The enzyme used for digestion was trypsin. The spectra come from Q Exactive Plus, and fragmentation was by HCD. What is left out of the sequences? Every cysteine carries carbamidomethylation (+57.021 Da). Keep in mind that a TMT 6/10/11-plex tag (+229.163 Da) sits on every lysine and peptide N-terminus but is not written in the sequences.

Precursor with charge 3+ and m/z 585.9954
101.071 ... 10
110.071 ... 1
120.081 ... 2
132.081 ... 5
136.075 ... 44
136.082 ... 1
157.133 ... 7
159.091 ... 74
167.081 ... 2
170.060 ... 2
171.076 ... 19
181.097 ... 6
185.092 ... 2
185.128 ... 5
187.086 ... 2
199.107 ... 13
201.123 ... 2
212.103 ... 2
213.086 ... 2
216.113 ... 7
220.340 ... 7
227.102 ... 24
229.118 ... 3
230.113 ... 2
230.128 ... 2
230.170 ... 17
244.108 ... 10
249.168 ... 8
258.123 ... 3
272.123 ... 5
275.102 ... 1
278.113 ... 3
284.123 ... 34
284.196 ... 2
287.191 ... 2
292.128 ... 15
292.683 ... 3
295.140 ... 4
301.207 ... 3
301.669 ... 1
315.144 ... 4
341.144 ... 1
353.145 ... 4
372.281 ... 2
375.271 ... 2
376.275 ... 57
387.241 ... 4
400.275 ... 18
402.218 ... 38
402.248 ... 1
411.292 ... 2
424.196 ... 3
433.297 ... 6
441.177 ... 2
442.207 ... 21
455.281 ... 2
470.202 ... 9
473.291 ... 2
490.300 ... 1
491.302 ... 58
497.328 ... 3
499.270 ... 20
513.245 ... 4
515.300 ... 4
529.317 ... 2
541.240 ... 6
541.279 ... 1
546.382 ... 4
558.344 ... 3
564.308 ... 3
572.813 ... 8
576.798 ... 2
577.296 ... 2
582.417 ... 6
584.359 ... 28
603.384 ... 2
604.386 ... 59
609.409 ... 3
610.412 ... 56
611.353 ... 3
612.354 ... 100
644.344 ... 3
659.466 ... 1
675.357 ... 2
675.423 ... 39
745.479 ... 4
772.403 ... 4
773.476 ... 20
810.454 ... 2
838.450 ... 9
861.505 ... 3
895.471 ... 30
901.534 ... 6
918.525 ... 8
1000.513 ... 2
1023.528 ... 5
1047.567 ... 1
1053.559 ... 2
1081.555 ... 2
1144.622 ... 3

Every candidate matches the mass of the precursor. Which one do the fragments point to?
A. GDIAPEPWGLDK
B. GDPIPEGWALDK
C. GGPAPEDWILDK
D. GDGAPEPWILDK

B
Totals of matched b and y ions: 6 for A, 16 for B, 4 for C and 5 for D.

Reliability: 99%
Annotation: 376.28 y1, 491.30 y2, 604.39 y3, 675.42 y4, 861.51 y5, 918.53 y6, 1047.57 y7, 1144.62 y8, 572.81 y8++, 287.19 b1, 402.22 b2, 499.27 b3, 612.35 b4, 838.45 b6, 895.47 b7, 1081.56 b8, 473.29 y2-H2O, 584.36 a4, 810.45 a6, 1053.56 a8, 157.13 internal AL-CO, 185.09 internal DP-CO, 185.13 internal AL, 199.11 internal PE-CO, 201.12 internal LD-CO, 213.09 internal DP, 216.11 internal GW-CO, 227.10 internal PE, 229.12 internal LD, 230.13 internal WA-CO, 244.11 internal GW, 258.12 internal WA, 284.12 internal PEG, 315.14 internal GWA, 470.20 internal PEGW, 541.24 internal PEGWA, 159.09 immonium W, 230.17 tag ion